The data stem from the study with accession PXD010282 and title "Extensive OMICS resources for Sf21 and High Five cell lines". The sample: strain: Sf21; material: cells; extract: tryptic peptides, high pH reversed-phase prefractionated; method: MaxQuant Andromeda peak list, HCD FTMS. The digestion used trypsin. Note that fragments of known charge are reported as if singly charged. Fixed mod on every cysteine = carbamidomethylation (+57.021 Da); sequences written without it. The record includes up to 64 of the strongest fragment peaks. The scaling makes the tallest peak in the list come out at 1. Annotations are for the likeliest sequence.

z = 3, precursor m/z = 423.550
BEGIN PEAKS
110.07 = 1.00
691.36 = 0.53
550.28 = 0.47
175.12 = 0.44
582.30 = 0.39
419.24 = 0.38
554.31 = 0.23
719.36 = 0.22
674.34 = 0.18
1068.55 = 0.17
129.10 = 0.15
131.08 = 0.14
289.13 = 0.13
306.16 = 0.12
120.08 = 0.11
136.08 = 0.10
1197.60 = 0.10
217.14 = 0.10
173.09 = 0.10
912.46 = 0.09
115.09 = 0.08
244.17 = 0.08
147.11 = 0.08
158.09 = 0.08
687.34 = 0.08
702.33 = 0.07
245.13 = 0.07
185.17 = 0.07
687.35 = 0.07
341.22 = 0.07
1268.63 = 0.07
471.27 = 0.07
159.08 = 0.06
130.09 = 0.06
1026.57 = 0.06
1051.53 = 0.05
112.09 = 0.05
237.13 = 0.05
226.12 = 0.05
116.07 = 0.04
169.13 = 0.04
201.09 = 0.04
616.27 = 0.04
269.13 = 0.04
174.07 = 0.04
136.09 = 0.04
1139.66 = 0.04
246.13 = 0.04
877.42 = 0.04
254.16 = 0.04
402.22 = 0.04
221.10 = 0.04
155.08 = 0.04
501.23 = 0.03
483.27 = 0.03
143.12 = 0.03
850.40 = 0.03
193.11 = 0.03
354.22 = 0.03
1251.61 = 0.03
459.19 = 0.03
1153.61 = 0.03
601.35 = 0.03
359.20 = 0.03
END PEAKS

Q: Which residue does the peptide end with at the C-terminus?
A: The residue is arginine (R).

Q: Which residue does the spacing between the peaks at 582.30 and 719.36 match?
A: The residue matching the gap of 137.06 is histidine (H), residue mass 137.06.

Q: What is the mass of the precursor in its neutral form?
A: The m/z less the proton mass (1.00728), all multiplied by 3, is 1267.628 Da.

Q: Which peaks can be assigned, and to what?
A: 110.07: Imm-H, 112.09: Imm-R-NH3, 158.09: y1-NH3, 173.09: a2, 175.12: y1, 201.09: b2, 217.14: ML-CO internal, 226.12: PQ internal, 245.13: ML internal, 254.16: RP internal, 289.13: y2-NH3, 306.16: y2, 402.22: y3-NH3, 419.24: y3, 550.28: y4, 554.31: a5, 582.30: b5, 687.34: y5, 691.36: a6, 702.33: b6-NH3, 719.36: b6, 850.40: b7, 912.46: y7, 1051.53: y8-NH3, 1068.55: y8, 1197.60: y9, 1268.63: precursor

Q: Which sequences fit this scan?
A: AERPQHMLMR
Certainty: 99%

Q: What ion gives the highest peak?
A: m/z 110.07 is labelled Imm-H, which refers to the immonium ion of histidine.

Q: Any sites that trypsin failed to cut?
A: The peptide contains none.